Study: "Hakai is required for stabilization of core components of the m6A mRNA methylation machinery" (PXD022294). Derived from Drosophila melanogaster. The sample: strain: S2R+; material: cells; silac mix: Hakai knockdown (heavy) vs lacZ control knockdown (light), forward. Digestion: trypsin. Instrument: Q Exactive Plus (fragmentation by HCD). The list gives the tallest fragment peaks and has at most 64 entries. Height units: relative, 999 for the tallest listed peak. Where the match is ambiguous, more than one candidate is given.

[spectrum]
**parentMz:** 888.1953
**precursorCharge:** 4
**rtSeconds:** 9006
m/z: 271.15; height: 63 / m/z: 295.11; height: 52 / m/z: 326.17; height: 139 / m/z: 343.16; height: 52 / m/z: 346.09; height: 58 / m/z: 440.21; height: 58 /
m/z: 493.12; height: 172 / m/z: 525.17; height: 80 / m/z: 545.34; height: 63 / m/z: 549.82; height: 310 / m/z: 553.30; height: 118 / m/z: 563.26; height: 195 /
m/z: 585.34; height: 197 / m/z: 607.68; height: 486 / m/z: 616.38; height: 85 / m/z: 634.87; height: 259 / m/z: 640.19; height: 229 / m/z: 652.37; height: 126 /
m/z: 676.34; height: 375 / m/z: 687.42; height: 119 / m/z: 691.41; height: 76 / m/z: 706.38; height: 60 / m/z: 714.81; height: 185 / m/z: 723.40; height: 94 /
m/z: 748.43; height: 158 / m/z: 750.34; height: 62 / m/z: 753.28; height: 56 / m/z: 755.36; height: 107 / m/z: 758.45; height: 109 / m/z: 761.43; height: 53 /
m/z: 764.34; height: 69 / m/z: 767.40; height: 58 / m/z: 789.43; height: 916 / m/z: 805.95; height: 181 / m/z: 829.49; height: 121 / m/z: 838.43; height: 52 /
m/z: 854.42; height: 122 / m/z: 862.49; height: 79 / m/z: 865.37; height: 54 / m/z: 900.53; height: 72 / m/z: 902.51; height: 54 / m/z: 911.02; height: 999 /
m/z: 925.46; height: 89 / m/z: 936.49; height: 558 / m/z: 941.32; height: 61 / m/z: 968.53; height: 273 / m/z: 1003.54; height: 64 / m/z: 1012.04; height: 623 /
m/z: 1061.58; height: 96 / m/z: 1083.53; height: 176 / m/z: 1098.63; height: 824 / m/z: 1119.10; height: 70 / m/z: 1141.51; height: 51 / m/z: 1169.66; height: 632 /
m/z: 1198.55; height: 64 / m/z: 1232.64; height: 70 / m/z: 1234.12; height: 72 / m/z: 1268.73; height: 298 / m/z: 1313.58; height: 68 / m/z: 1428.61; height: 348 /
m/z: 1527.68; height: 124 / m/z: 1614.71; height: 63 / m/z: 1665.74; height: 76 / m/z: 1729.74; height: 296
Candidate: NRYELLFM(ox)DDDVSDPLDNLVAPTAAAAAAAAGKK
Conf.: very high
PTMs: oxidation on M8
Formula: C154H245N41O53S
Precursor error: +1.8 ppm
Matched intensity: 91%
Source protein: LD07162p (vig, Q9V426)
Protein's organism: Drosophila melanogaster
Measured neutral mass: 3548.752 Da
Peak assignments: y6 at 545.34; y7 at 616.38; y8 at 687.42; y9 at 758.45; y10 at 829.49; y11 at 900.53; y13 at 1098.63; y13 2+ at 549.82; y14 at 1169.66; y14 2+ at 585.34; y15 at 1268.73; y15 2+ at 634.87; y16 2+ at 691.41; y17 2+ at 748.43; y18 2+ at 805.95; y19 2+ at 862.49; y20 2+ at 911.02; y20 3+ at 607.68; y21 2+ at 968.53; y22 2+ at 1012.04; y23 2+ at 1061.58; y24 2+ at 1119.10; y26 2+ at 1234.12; b2 at 271.15; b4 at 563.26; b5 at 676.34; b6 at 789.43; b7 at 936.49; b8 at 1083.53; b9 at 1198.55; b10 at 1313.58; b11 at 1428.61; b11 2+ at 714.81; b12 at 1527.68; b12 2+ at 764.34; b13 at 1614.71; b14 at 1729.74; b14 2+ at 865.37; b19 2+ at 1141.51; y20-NH3 2+ at 902.51; y22-NH3 2+ at 1003.54; b14-CH4SO at 1665.74; a6 at 761.43; int. FM(ox) at 295.11; int. DPL at 326.17; int. LDN at 343.16; int. DDD at 346.09; int. PLDN at 440.21; int. M(ox)DDD at 493.12; int. FM(ox)DD at 525.17; int. PLDNL at 553.30; int. PLDNLV at 652.37